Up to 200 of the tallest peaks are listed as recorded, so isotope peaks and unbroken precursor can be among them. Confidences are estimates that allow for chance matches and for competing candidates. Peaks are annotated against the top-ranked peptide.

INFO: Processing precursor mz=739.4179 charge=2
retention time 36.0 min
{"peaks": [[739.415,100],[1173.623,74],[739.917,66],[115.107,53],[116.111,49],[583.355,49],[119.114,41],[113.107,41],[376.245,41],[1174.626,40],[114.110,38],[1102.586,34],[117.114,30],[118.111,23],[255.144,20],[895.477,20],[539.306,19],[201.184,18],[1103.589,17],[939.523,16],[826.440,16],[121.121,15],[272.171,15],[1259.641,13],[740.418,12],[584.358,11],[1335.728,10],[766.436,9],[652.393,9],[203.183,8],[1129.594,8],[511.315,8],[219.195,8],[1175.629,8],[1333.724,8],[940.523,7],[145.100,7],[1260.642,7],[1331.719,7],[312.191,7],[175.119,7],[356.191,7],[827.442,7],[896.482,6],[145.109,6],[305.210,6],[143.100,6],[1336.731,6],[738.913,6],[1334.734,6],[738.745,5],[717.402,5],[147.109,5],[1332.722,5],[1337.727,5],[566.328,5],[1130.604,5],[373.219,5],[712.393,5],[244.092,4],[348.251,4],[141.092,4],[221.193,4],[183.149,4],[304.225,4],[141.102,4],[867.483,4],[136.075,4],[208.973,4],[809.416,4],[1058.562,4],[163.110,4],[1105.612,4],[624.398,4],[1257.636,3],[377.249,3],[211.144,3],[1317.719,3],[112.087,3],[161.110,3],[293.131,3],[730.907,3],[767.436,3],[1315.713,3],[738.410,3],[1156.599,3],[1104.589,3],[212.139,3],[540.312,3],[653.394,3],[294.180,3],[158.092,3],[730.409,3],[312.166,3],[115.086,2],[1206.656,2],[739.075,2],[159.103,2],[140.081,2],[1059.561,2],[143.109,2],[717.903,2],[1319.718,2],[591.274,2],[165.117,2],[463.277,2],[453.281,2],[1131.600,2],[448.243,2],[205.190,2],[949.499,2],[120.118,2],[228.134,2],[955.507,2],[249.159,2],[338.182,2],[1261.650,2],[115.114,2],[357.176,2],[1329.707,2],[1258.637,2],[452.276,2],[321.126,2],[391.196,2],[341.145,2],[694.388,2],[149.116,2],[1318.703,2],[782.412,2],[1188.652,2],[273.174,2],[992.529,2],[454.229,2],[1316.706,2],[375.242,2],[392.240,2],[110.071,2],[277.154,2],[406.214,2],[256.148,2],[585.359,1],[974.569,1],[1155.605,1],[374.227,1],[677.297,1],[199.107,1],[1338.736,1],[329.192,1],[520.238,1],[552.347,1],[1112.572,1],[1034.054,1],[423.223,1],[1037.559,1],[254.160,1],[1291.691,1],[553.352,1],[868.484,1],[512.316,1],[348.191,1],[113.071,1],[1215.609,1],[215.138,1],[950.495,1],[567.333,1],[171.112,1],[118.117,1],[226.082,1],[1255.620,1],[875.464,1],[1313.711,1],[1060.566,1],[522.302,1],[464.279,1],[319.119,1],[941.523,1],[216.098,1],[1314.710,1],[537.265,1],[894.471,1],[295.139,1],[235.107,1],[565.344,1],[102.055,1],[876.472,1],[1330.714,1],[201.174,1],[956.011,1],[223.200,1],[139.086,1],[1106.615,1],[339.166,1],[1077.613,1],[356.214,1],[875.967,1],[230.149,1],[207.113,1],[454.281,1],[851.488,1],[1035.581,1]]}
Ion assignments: imm. E 102.055; imm. R-NH3 112.087; reporter ion 113.107; reporter ion 114.110; reporter ion 115.107; reporter ion 115.114; reporter ion 116.111; reporter ion 117.114; reporter ion 118.111; reporter ion 118.117; reporter ion 119.114; reporter ion 120.118; reporter ion 121.121; imm. Y 136.075; y1-NH3+ 158.092; internal TP-CO 171.112; y1+ 175.119; internal PI-CO 183.149; internal TP 199.107; internal PI 211.144; internal IT 215.138; internal NE-CO 216.098; internal NE-H2O 226.082; internal IN 228.134; internal NE 244.092; internal YI-CO 249.159; y2-H2O+ 254.160; y2-NH3+ 255.144; y2-NH3+ isotope 256.148; y2+ 272.171; y2+ isotope 273.174; internal YI 277.154; internal PIT-H2O 294.180; whole tag 305.210; internal PIT 312.191; internal INE-H2O 339.166; internal NEP 341.145; y6-NH3++ 348.191; a1+ 348.251; y3-NH3+ 356.191; internal INE 357.176; y3+ 373.219; b1+ 376.245; b1+ isotope 377.249; internal YIN 391.196; internal INEP 454.229; a2+ 511.315; a2+ isotope 512.316; internal YINE 520.238; b2+ 539.306; b2+ isotope 540.312; y5-H2O+ 565.344; y5-NH3+ 566.328; y5-NH3+ isotope 567.333; y5+ 583.355; y5+ isotope 584.358; y5+ 2nd isotope 585.359; a3+ 624.398; b3+ 652.393; b3+ isotope 653.394; y6-H2O+ 694.388; y6+ 712.393; parent-H2O++ 730.409; parent-NH3++ 730.907; parent++ 739.415; parent++ isotope 739.917; parent++ 2nd isotope 740.418; b4+ 766.436; b4+ isotope 767.436; y7-NH3+ 809.416; y7+ 826.440; y7+ isotope 827.442; a5+ 867.483; a5+ isotope 868.484; b5+ 895.477; b5+ isotope 896.482; y8+ 939.523; y8+ isotope 940.523; y8+ 2nd isotope 941.523; b6+ 992.529; a7+ 1077.613; y9+ 1102.586; y9+ isotope 1103.589; y9+ 2nd isotope 1104.589; b7+ 1105.612; b7+ isotope 1106.615; b8-H2O+ 1188.652; b8+ 1206.656
Possible sequences:
1. (itraq8)-AYINEPITPR | very strong, 99%
PTMs: an iTRAQ 8-plex tag on the N-terminus; Precursor mass error: -2.1 ppm; Intensity explained: 68%; Cleavages seen: 9 of 9; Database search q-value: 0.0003; Precursor neutral mass: 1476.821 Da; Order not shown by the fragments: none

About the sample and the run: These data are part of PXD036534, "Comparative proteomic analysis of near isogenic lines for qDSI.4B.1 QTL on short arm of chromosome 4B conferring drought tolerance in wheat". Taxonomy: Triticum aestivum. Sample conditions: strain: near-isogenic line pair qDSI.4B.1-8; material: flag leaf; time: 7 days after anthesis; fraction: 8. The digesting enzyme was trypsin. Acquisition instrument: Q Exactive HF.